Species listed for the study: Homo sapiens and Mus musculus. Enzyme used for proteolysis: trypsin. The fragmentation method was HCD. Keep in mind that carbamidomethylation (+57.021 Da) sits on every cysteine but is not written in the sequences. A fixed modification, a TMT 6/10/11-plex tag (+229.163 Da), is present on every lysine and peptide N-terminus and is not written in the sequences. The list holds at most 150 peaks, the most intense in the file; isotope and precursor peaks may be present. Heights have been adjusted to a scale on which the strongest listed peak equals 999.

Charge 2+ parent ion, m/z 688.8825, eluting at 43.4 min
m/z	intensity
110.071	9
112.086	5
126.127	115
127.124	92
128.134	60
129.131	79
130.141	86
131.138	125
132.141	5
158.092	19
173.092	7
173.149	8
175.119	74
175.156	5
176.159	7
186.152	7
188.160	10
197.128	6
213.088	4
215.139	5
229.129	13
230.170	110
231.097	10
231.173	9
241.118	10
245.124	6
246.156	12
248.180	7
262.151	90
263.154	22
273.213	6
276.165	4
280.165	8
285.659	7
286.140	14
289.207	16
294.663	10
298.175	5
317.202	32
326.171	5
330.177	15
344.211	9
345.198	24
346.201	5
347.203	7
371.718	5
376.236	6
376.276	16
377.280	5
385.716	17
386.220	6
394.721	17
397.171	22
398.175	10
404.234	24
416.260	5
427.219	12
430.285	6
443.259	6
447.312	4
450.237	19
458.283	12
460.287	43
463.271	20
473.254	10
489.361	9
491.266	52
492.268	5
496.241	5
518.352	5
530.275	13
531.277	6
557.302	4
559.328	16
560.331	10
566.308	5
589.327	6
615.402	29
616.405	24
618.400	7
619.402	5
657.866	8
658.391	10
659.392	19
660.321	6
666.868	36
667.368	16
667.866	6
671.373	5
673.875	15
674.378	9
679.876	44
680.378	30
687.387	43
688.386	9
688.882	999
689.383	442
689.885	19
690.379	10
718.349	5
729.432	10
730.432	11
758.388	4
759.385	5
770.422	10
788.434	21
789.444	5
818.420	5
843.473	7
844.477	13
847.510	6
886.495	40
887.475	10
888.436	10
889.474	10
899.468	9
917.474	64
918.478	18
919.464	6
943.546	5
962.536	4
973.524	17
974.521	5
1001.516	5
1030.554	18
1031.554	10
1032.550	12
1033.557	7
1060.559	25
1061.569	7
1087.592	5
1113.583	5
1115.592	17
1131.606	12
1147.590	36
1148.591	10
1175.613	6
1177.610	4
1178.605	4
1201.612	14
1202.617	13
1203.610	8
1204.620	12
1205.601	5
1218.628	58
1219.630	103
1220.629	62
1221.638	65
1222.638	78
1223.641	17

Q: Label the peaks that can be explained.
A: imm R-17 at 112.086 | tag reporter at 126.127 | tag reporter at 127.124 | tag reporter at 128.134 | tag reporter at 129.131 | tag reporter at 130.141 | tag reporter at 131.138 | tag reporter 13C at 132.141 | y1-17 at 158.092 | y1 at 175.119 | y2-17 at 229.129 | intact tag at 230.170 | intact tag 13C at 231.173 | y2 at 246.156 | int PVT-18 at 280.165 | a1 at 289.207 | int PVT at 298.175 | b1 at 317.202 | y3-17 at 330.177 | y3 at 347.203 | a2 at 376.236 | b2 at 404.234 | int PVTE at 427.219 | y4-17 at 443.259 | y4 at 460.287 | a3 at 463.271 | b3-18 at 473.254 | b3 at 491.266 | b3 13C at 492.268 | y5 at 589.327 | prec-18^2+ at 679.876 | prec-18^2+ 13C at 680.378 | prec^2+ at 688.882 | prec^2+ 13C at 689.383 | prec^2+ 13C2 at 689.885 | b6-18 at 770.422 | b6 at 788.434 | b6 13C at 789.444 | y8 at 886.495 | a7 at 889.474 | b7-18 at 899.468 | b7 at 917.474 | b7 13C at 918.478 | y9 at 973.524 | y9 13C at 974.521 | b8 at 1030.554 | b8 13C at 1031.554 | b8 13C2 at 1032.550 | b8 13C3 at 1033.557 | y10 at 1060.559 | y10 13C at 1061.569 | b9-18 at 1113.583 | b9 at 1131.606

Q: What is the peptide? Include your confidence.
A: SSSPVTELTAR
Match confidence: very strong
Other contenders: n/a

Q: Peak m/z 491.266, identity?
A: The signal at m/z 491.266 corresponds to b3, namely the first 3 residues (SSS), charge 1+.

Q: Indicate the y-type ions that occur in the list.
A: y1, y2, y3, y4, y5, y8, y9 and y10.

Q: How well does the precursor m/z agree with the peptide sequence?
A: Calculated m/z 688.8828 implies an error of -0.4 ppm.

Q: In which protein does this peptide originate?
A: Serine/arginine repetitive matrix protein 2 (Srrm2, Q8BTI8, Mus musculus), residues 1066 to 1076.